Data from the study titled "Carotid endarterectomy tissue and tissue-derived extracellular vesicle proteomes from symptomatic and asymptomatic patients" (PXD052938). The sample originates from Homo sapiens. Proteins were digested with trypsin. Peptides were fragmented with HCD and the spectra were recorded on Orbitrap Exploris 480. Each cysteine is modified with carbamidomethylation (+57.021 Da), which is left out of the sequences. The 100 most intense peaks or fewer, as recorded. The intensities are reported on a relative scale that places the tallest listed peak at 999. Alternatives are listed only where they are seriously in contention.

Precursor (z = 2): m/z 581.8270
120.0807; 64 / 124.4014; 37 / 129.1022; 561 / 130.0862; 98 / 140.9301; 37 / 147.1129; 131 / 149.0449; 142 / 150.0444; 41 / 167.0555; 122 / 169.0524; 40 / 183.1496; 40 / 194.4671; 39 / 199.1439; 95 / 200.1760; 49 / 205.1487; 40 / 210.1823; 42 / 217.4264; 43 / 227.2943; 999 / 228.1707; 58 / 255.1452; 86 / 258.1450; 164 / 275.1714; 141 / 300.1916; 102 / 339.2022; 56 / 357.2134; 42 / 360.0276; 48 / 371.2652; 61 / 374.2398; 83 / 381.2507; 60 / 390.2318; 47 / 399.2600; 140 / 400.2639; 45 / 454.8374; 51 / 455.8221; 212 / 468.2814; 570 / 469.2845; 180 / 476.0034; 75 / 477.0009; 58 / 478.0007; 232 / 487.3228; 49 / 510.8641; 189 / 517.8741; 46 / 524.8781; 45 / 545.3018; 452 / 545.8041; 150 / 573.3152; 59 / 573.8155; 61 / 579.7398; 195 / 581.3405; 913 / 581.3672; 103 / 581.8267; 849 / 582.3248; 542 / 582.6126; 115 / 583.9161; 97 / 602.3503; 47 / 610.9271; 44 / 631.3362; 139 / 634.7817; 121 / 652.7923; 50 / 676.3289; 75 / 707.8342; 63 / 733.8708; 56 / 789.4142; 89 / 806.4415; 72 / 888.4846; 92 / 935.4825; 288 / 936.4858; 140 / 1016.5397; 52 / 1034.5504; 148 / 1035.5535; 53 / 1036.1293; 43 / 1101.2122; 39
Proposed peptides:
1. KVEGFDLVQK, probability 99%
Formula: C53H87N13O16
Monoisotopic mass: 1161.6394 Da
Mass error: +0.1 ppm
Backbone bonds with an ion: 8 of 9
Source protein: Perilipin-2 (PLIN2, Q99541)
Organism: Homo sapiens
Order taken from the database: G4-F5
Peak annotations:
prec++	581.83
y1-H2O	129.10
prec++ M+1	582.32
y8	935.48
y2-NH3	258.15
y9	1034.55
y2	275.17
y8 M+1	936.49
y1	147.11
y1-NH3	130.09
b8	888.48
b7	789.41
y3	374.24
b6	676.33
y7	806.44
Imm-F	120.08
prec-NH3++ M+1	573.82
prec-NH3++	573.32
b2	228.17
b3-H2O	339.20
y9 M+1	1035.55
b9	1016.54
y4	487.32
a2	200.18
y5	602.35
b3	357.21